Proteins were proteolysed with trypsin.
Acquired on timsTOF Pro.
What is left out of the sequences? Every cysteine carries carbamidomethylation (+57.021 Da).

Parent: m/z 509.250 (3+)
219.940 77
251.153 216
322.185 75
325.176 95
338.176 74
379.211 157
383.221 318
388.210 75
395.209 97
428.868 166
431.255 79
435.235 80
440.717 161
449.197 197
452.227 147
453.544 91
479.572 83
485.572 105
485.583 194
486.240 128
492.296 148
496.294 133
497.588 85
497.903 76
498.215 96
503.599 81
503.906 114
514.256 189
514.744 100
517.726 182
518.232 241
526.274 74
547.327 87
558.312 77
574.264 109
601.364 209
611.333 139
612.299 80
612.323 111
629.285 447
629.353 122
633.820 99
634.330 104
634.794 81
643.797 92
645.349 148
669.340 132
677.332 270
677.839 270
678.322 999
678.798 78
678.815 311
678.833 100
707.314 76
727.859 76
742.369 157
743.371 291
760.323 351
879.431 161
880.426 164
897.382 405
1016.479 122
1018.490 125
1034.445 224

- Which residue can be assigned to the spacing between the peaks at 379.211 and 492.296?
  Observed difference: 113.085. Matching residue: leucine or isoleucine (L/I). Residue mass: 113.084.

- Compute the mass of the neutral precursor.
  1524.728 Da; that is (m/z − 1.00728) times 3.

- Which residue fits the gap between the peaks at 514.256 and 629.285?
  The gap amounts to 115.029; the matching residue is aspartate (D) at residue mass 115.027.

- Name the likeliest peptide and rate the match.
  AVAHLHHMDMAHR [confident, 99%]

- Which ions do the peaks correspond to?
  internal-HL 251.153; b4 379.211; y3 383.221; internal-HLH 388.210; y10(3+) 428.868; y7(2+) 449.197; y12(3+) 485.572; b5 492.296; y4 514.256; y8(2+) 517.726; y9(2+) 574.264; a6 601.364; b6-H2O 611.333; y5 629.285; b6 629.353; y11(2+) 678.322; y12(2+) 727.859; y6 760.323; b8-H2O 879.431; y7 897.382; y8 1034.445